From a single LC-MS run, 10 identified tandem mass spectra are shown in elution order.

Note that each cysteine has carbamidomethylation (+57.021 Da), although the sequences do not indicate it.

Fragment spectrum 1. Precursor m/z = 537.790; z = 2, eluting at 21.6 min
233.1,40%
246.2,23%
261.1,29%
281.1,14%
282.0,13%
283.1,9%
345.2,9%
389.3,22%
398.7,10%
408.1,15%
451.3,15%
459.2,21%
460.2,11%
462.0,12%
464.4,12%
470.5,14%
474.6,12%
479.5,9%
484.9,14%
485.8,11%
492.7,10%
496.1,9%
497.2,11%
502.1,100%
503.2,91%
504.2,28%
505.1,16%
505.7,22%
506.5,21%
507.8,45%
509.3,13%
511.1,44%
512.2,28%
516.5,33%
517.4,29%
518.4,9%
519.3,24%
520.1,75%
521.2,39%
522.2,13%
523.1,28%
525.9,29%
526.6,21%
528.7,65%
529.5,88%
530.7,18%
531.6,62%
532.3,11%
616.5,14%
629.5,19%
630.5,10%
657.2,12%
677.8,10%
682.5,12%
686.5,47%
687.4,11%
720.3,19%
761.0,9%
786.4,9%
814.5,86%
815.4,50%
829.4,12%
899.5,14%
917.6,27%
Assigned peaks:
246.2: y2 +AR
345.2: y3 +V
459.2: y4 +N
629.5: y6 +GL
686.5: y7 +G
814.5: y8 +Q
464.4: y9 2+ +I
261.1: b2 +M[Oxidation]I
389.3: b3 +Q
829.4: b8
233.1: a2
528.7: precursor-H2O 2+
630.5: y6 iso1
687.4: y7 iso1
815.4: y8 iso1
Proposed peptide: M[Oxidation]IQGGLNVAR
Conf.: near certain
Modified residues: oxidation on M1; Matched intensity: 27%; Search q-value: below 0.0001

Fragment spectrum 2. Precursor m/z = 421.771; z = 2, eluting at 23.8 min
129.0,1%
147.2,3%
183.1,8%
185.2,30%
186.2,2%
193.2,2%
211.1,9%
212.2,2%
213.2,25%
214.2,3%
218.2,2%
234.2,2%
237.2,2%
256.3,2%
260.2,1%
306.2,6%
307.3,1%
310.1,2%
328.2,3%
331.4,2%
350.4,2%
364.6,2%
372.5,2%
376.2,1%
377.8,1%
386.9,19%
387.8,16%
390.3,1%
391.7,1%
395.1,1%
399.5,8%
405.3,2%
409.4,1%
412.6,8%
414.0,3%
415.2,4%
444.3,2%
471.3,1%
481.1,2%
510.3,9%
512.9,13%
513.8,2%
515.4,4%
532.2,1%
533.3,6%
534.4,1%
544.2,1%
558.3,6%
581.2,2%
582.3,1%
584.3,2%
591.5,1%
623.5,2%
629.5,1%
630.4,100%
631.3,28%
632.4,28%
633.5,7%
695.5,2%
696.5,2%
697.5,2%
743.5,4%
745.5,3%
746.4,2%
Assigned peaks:
147.2: y1 +K
444.3: y4 +ILA
515.4: y5 +A
630.4: y6 +D
743.5: y7 +I
213.2: b2 +VI
328.2: b3 +D
310.1: b3-H2O
185.2: a2
412.6: precursor-H2O 2+
631.3: y6 iso1
Proposed peptide: VIDAILAK
Conf.: near certain
Modified residues: none; Matched intensity: 51%; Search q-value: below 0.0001; From protein: 2,3-bisphosphoglycerate-independent phosphoglycerate mutase (gpmI, A0AAC9QRA7)

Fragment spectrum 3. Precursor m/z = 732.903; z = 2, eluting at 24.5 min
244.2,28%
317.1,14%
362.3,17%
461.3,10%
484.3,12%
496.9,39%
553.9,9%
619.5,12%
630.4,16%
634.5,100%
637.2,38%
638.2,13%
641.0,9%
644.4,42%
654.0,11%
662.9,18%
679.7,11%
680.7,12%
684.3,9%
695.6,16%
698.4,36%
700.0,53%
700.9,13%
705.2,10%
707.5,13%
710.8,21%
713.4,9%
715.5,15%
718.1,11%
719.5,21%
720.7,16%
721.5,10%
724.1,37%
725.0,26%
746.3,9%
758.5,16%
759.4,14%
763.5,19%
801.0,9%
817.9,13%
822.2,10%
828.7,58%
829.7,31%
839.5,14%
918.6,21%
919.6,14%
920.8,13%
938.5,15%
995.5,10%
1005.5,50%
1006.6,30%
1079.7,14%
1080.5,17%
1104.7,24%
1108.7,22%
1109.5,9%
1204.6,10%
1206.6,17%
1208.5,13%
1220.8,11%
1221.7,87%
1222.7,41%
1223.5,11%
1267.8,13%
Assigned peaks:
244.2: y2 +PK
763.5: y7
1079.7: y10 +CGV
654.0: y12 2+ +NL
839.5: b8
995.5: b10 +GV
1108.7: b11 +I
1221.7: b12 +I
684.3: b7-H2O
1204.6: b12-NH3
724.1: precursor-H2O 2+
1109.5: b11 iso1
1222.7: b12 iso1
Proposed peptide: SANLCGVHGVIIPK
Conf.: near certain
Modified residues: only the fixed ones; Matched intensity: 23%; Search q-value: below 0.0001

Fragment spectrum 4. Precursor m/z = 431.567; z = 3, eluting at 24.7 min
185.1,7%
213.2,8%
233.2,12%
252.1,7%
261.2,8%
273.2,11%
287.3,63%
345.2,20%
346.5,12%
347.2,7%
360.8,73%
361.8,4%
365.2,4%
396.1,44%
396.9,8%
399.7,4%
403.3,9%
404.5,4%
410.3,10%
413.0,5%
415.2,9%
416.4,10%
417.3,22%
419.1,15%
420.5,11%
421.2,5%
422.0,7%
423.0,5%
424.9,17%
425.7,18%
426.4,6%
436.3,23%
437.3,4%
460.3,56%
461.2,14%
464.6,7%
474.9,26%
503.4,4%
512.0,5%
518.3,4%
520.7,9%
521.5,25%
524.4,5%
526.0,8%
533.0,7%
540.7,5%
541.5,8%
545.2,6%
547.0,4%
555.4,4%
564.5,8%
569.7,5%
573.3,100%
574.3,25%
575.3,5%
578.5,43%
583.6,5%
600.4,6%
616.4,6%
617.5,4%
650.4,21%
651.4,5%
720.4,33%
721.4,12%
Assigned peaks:
345.2: y3 +VAR
460.3: y4 +D
521.5: y9 2+
578.5: y10 2+ +N
252.1: b2 +HN
365.2: b3 +L
436.3: b4 +A
417.3: b7 2+ +HFL
474.9: b8 2+ +D
524.4: b9 2+ +V
347.2: b3-H2O
287.3: b5 2+ or y5 2+
360.8: y6 2+ or b6 2+
573.3: y5 or b5
720.4: y6 or b6
425.7: precursor-H2O 3+
437.3: b4 iso1
461.2: y4 iso1
Proposed peptide: HNLAHFLDVAR
Conf.: near certain
Modified residues: none; Matched intensity: 57%; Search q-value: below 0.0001

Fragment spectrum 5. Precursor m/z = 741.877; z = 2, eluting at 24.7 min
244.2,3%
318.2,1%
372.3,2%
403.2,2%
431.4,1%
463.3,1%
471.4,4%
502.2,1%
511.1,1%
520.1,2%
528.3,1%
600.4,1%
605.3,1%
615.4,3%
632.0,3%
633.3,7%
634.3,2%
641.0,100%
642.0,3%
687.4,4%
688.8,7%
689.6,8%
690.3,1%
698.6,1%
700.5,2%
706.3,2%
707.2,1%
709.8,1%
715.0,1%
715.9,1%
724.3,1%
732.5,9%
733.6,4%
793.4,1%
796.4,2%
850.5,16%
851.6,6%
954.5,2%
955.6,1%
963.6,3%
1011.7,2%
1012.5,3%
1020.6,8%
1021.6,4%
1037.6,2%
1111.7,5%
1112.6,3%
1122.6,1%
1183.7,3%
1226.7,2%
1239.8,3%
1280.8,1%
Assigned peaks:
244.2: y2 +PK
372.3: y3 +K
471.4: y4 +V
600.4: y5 +E
687.4: y6 +S
850.5: y7 +Y
963.6: y8 +I
1020.6: y9 +G
1183.7: y10 +Y
641.0: y11 2+ +P
520.1: b5
633.3: b6 +I
796.4: b7 +Y
1012.5: b9 +SE
1111.7: b10 +V
1239.8: b11 +K
632.0: y11-H2O 2+
615.4: b6-H2O
732.5: precursor-H2O 2+
634.3: b6 iso1
851.6: y7 iso1
1021.6: y9 iso1
1112.6: b10 iso1
Proposed peptide: SDPYGIYSEVKPK
Conf.: near certain
Modified residues: none; Matched intensity: 77%; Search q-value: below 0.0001

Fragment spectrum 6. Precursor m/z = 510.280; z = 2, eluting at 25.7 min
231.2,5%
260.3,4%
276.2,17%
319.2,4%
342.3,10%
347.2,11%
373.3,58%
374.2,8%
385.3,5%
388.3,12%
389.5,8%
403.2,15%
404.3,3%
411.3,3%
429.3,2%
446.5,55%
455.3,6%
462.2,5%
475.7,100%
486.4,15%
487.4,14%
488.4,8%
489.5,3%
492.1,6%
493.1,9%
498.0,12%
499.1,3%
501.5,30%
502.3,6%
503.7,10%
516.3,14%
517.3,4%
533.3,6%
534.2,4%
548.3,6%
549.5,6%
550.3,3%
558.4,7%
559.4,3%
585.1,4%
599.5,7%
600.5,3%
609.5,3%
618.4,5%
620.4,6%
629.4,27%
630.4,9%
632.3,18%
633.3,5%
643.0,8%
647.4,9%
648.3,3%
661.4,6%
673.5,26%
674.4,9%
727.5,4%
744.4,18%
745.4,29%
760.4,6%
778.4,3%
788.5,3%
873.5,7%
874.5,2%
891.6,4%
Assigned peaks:
260.3: y2 +LK
388.3: y3 +Q
487.4: y4 +V
558.4: y5 +A
673.5: y6 +D
744.4: y7 +A
891.6: y8 +F
446.5: y8 2+
276.2: b3 +GAF
347.2: b4 +A
462.2: b5 +D
533.3: b6 +A
632.3: b7 +V
760.4: b8 +Q
727.5: y7-NH3
319.2: a4
501.5: precursor-H2O 2+
559.4: y5 iso1
633.3: b7 iso1
674.4: y6 iso1
Proposed peptide: GAFADAVQLK
Conf.: near certain
Modified residues: none; Matched intensity: 36%; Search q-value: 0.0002

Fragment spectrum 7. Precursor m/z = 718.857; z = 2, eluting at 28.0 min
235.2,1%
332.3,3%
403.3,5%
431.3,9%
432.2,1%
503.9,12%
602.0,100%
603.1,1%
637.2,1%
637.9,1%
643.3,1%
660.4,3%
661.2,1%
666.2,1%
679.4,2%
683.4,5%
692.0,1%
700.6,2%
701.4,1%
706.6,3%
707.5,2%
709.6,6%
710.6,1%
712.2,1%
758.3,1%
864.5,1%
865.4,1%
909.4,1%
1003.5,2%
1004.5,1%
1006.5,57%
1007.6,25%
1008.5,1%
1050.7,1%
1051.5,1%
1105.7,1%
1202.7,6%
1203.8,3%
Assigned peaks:
679.4: y5
1006.5: y8 +PDD
503.9: y8 2+
1202.7: y10 +PV
602.0: y10 2+
332.3: b3 +YAP
431.3: b4 +V
758.3: b7 +PDD
403.3: a4
432.2: b4 iso1
1007.6: y8 iso1
1203.8: y10 iso1
Proposed peptide: YAPVPDDYEVIR
Conf.: near certain
Modified residues: none; Matched intensity: 83%; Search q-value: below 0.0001; From protein: Molybdopterin molybdenumtransferase (B2M23_10905, A0AAC9W3F5)

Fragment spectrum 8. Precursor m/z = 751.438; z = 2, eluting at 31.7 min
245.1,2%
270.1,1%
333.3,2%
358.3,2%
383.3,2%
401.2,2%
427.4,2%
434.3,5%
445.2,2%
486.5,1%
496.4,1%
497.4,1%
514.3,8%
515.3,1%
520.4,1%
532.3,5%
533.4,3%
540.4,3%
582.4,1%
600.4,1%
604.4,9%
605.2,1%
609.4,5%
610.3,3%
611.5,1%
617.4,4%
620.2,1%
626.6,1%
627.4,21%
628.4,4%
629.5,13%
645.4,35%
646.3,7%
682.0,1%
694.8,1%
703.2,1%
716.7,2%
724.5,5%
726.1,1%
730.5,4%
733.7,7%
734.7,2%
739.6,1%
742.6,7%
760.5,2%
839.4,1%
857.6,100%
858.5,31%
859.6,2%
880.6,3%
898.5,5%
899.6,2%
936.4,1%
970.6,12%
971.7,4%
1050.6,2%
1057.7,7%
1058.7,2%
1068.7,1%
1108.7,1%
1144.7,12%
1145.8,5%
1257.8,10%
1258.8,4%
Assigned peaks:
333.3: y3 +SVK
434.3: y4 +T
604.4: y6 +AV
857.6: y9 +PGV
970.6: y10 +L
1057.7: y11 +S
1144.7: y12 +S
1257.8: y13 +L
629.5: y13 2+
245.1: b2 +IM
358.3: b3 +L
532.3: b5 +SS
645.4: b6 +L
898.5: b9 +PGV
1068.7: b11 +AV
514.3: b5-H2O
627.4: b6-H2O
724.5: b7-H2O
880.6: b9-H2O
617.4: a6
515.3: b5-H2O iso1
605.2: y6 iso1
646.3: b6 iso1
858.5: y9 iso1
899.6: b9 iso1
971.7: y10 iso1
1058.7: y11 iso1
1145.8: y12 iso1
1258.8: y13 iso1
Proposed peptide: IMLSSLPGVAVTSVK
Conf.: near certain
Modified residues: none; Matched intensity: 81%; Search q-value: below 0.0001; From protein: DNA-directed RNA polymerase subunit alpha (rpoA, A0A0U2WQZ9)

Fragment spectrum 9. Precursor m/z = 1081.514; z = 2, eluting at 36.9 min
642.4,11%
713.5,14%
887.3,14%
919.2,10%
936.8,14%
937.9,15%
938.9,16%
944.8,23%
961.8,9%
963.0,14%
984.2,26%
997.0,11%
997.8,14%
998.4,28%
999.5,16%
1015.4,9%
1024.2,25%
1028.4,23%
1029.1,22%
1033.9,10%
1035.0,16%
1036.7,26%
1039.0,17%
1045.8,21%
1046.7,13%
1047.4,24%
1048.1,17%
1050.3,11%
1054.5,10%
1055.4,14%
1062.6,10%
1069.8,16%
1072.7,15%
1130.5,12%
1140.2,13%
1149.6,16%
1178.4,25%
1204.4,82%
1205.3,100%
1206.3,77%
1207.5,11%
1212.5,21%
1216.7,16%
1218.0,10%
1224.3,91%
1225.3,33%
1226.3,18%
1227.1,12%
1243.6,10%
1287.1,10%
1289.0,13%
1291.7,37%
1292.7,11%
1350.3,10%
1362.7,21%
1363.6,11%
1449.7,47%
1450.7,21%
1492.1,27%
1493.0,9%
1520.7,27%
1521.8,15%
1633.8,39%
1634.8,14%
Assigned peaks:
1178.4: y9
1291.7: y10 +L
1362.7: y11 +A
1449.7: y12 +S
1520.7: y13 +A
1633.8: y14 +L
1024.2: y18 2+
642.4: b6
713.5: b7 +A
1243.6: b12
1072.7: precursor-H2O 2+
1292.7: y10 iso1
1363.6: y11 iso1
1450.7: y12 iso1
1521.8: y13 iso1
1634.8: y14 iso1
Proposed peptide: DKDAVLASALVCEMADYYK
Conf.: very likely
Modified residues: only the fixed ones; Matched intensity: 25%; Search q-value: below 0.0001

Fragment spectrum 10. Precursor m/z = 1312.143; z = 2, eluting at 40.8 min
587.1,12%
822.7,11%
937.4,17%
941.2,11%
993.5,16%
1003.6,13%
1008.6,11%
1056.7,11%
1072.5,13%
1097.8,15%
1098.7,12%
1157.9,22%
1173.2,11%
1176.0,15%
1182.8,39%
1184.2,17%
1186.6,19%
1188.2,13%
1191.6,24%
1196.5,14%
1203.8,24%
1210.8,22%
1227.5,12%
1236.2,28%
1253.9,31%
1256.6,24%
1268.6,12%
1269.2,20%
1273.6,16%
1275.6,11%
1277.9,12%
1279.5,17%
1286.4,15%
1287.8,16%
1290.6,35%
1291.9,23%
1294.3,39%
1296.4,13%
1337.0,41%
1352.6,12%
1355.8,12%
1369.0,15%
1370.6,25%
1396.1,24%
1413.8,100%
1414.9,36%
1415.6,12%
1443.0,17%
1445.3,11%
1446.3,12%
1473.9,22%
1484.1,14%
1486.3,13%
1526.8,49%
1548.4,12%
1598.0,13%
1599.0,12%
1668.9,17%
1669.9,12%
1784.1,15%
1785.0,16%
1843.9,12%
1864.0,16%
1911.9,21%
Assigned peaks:
1182.8: y10
1253.9: y11 +A
1413.8: y12 +C
1526.8: y13 +I
1598.0: y14 +A
1668.9: y15 +A
1784.1: y16 +D
1911.9: y17 +Q
1097.8: b11
1210.8: b12 +I
1370.6: b13 +C
1843.9: b18
822.7: b8-H2O
937.4: b9-H2O
1008.6: y8 or b10-H2O
1098.7: b11 iso1
1414.9: y12 iso1
1599.0: y14 iso1
1669.9: y15 iso1
1785.0: y16 iso1
Proposed peptide: LLDEAGLQDAAICASSDLDEYLIK
Conf.: very likely
Modified residues: only the fixed ones; Matched intensity: 39%; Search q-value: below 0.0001

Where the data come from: The sample comes from Eubacterium limosum. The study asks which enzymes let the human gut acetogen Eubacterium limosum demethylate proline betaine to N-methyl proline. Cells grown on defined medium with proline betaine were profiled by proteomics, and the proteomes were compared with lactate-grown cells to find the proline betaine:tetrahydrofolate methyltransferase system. Sample details: strain: ATCC 8486; material: cells; medium: defined medium with 50 mM proline betaine; treatment: growth substrate proline betaine. The proteins had been digested by trypsin. Instrument | Orbitrap Fusion. Fragment m/z values are accurate only to about 0.5.